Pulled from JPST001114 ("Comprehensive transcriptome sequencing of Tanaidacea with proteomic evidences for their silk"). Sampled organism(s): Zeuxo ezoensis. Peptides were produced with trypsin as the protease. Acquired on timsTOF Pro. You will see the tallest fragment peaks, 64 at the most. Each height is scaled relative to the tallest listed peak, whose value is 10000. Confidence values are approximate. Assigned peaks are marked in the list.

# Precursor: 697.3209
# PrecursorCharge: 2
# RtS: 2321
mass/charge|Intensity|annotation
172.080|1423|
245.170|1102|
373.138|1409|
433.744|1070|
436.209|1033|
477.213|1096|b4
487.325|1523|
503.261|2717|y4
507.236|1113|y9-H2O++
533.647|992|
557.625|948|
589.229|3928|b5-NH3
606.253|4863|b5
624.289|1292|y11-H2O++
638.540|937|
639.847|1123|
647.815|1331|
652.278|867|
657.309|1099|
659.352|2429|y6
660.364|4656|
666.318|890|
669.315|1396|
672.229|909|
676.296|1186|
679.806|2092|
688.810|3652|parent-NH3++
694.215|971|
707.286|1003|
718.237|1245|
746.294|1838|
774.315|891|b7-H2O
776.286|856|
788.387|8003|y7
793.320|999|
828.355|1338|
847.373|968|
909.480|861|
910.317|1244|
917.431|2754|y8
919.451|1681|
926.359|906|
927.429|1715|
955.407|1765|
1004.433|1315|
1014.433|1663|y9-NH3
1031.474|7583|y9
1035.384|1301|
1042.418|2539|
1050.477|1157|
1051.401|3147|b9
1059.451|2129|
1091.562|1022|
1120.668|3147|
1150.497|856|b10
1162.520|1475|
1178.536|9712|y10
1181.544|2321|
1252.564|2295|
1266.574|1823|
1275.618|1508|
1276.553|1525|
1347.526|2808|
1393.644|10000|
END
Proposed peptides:
1) (+57.02)-ASFNEEGVC(+57.02)VPK | 70%
Observed mass: 1392.627 Da